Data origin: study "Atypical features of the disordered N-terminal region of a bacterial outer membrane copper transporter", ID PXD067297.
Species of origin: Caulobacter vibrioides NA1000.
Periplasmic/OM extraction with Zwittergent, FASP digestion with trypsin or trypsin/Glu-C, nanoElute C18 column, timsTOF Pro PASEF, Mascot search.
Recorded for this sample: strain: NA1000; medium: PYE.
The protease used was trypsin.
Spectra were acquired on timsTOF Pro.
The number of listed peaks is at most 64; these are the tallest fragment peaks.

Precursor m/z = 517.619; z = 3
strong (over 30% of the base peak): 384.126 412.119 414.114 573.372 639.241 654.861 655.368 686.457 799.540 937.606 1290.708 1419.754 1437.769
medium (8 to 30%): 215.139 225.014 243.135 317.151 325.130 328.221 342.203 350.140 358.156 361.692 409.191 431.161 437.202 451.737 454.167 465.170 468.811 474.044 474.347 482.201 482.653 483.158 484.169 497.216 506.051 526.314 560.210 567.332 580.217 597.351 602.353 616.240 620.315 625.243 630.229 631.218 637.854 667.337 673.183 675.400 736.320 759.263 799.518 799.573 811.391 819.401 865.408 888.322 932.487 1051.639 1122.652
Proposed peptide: LQ[Deamidated]DAADHLLTIIAR
Confidence: 0.98
Modified residues: deamidation on Q2
Chemical formula: C68H115N19O22
Monoisotopic mass: 1549.8464 Da
Bond coverage: 9 of 13
Protein: Thioredoxin (CCNA_00109, A0A0H3C5Z7)
Taxon: Caulobacter vibrioides
Residues the ladder does not order: T10-R14
Assignments: 215.139 [a2], 243.135 [b2], 328.221 [LLT internal], 358.156 [b3], 468.811 [y8^2], 526.314 [y9^2], 573.372 [y5], 597.351 [y11^2], 654.861 [y12^2], 655.368 [y12^2 isotope], 686.457 [y6], 799.540 [y7], 865.408 [b8], 1051.639 [y9], 1122.652 [y10], 1290.708 [y12-18], 1419.754 [y13-18], 1437.769 [y13]